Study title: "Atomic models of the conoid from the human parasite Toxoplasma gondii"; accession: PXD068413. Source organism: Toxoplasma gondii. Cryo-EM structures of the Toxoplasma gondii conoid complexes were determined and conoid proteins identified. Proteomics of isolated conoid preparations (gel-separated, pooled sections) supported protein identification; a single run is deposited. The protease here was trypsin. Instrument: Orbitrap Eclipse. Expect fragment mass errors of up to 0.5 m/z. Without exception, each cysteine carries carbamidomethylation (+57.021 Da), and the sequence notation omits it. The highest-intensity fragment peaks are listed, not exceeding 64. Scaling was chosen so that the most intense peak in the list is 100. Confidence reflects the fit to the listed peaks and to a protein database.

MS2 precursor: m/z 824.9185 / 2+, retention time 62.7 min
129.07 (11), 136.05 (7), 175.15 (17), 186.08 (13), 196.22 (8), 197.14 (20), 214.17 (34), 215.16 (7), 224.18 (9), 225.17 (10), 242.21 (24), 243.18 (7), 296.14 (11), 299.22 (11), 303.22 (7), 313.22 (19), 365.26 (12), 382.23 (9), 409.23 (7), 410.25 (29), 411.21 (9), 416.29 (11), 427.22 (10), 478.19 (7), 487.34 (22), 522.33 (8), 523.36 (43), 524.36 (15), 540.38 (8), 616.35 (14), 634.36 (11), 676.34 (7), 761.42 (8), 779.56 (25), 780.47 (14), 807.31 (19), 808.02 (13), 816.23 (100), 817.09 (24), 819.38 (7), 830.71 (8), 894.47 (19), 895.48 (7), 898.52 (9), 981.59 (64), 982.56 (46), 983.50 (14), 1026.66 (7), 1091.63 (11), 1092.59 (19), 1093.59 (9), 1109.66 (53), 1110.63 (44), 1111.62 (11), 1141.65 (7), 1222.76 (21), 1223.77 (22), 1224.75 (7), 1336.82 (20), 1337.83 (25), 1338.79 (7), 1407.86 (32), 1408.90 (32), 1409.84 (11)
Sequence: QLANLQSDYEALQR, confident
Modifications: none
Molecular formula: C70H113N21O25
Monoisotopic mass: 1647.8216 Da
Precursor mass error: +0.5 ppm
Matched intensity: 72%
Backbone bonds with an ion: 12 of 13
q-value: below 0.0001
Protein: Uncharacterized protein (TGME49_313480, S8ERD7)
Location: 92-105
Assigned peaks:
129.07 11 unknown
136.05 7 imm(Y)
175.15 17 y1
186.08 13 unknown
196.22 8 unknown
197.14 20 unknown
214.17 34 a2
215.16 7 unknown
224.18 9 b2-H2O
225.17 10 b2-NH3
242.21 24 b2
243.18 7 unknown
296.14 11 b3-NH3
299.22 11 unknown
303.22 7 y2
313.22 19 b3
365.26 12 unknown
382.23 9 unknown
409.23 7 b4-H2O
410.25 29 b4-NH3
411.21 9 b4-NH3 13C
416.29 11 y3
427.22 10 b4
478.19 7 unknown
487.34 22 y4
522.33 8 b5-H2O
523.36 43 b5-NH3
524.36 15 b5-NH3 13C
540.38 8 b5
616.35 14 y5
634.36 11 unknown
676.34 7 unknown
761.42 8 unknown
779.56 25 y6
780.47 14 y6 13C
807.31 19 unknown
808.02 13 unknown
816.23 100 prec-H2O++
817.09 24 unknown
819.38 7 unknown
830.71 8 unknown
894.47 19 y7
895.48 7 y7 13C
898.52 9 unknown
981.59 64 y8
982.56 46 y8 13C
983.50 14 unknown
1026.66 7 unknown
1091.63 11 y9-H2O
1092.59 19 y9-NH3
1093.59 9 y9-NH3 13C
1109.66 53 y9
1110.63 44 y9 13C
1111.62 11 unknown
1141.65 7 unknown
1222.76 21 y10
1223.77 22 unknown
1224.75 7 unknown
1336.82 20 y11
1337.83 25 unknown
1338.79 7 unknown
1407.86 32 y12
1408.90 32 y12 13C
1409.84 11 unknown